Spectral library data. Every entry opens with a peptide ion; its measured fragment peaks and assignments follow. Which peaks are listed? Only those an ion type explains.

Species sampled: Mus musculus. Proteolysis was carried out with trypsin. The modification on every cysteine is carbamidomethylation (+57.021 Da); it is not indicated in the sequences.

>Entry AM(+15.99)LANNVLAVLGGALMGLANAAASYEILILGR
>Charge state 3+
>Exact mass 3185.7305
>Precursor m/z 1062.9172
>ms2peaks
104.053[13%] imm M
136.076[18%] imm Y
175.118[24%] y1
186.087[22%] int(AN)
219.080[44%] b2
228.134[19%] int(LGG)
232.140[66%] y2
299.171[16%] int(LAN)
328.161[14%] int(NNV)
332.163[32%] b3
345.225[93%] y3
403.202[15%] b4
458.309[53%] y4
571.393[44%] y5
631.286[15%] b6
684.485[25%] y6
713.319[18%] b7-NH3
730.358[25%] b7
813.507[17%] y7
826.422[16%] b8-NH3
843.445[21%] b8
897.455[17%] b9-NH3
914.480[28%] b9
996.523[17%] b10-NH3
1013.546[49%] b10
1134.655[100%] y10
1205.686[98%] y11
1276.716[36%] y12
1277.711[43%] y12 M+1
1390.772[80%] y13
1391.774[83%] y13 M+1
1461.824[57%] y14
1631.912[37%] y16
1632.926[50%] y16 M+1
Confidence: confident

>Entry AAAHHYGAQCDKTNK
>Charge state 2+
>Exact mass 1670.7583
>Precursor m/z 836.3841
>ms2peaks
110.071[100%] imm H
129.102[44%] y1-H2O
261.155[25%] y2
323.180[60%] a4
351.177[66%] b4
362.205[37%] y3
460.240[45%] a5
488.237[53%] b5
490.302[43%] y4
651.297[34%] b6
729.835[33%] y12^2+
1021.467[65%] y9
1321.577[54%] y11
Confidence: confident

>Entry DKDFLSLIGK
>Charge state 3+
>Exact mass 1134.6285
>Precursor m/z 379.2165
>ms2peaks
120.081[28%] imm F
129.102[40%] y1-H2O
130.086[15%] y1-NH3
147.113[27%] y1
159.112[2%] y3^2+
171.113[2%] int(IG)
173.128[31%] int(LS-CO)
186.124[18%] y2-H2O
187.108[5%] y2-NH3
199.180[9%] int(LI-CO)
201.123[20%] int(LS)
204.134[100%] y2
215.654[2%] y4^2+
226.119[9%] b2-H2O
227.101[2%] b2-NH3
227.174[2%] int(LI)
235.108[7%] int(DF-CO)
244.130[8%] b2
263.102[6%] int(DF)
314.206[2%] int(LSL)
317.218[67%] y3
341.146[14%] b3-H2O
359.156[20%] b3
376.185[3%] int(DFL)
391.199[5%] int(KDF)
430.301[19%] y4
478.229[12%] a4
488.211[7%] b4-H2O
489.202[4%] b4-NH3
499.323[3%] y5-H2O
506.224[47%] b4
517.334[46%] y5
591.311[3%] a5
601.297[2%] b5-H2O
619.308[6%] b5
688.331[4%] b6-H2O
706.339[4%] b6
Confidence: confident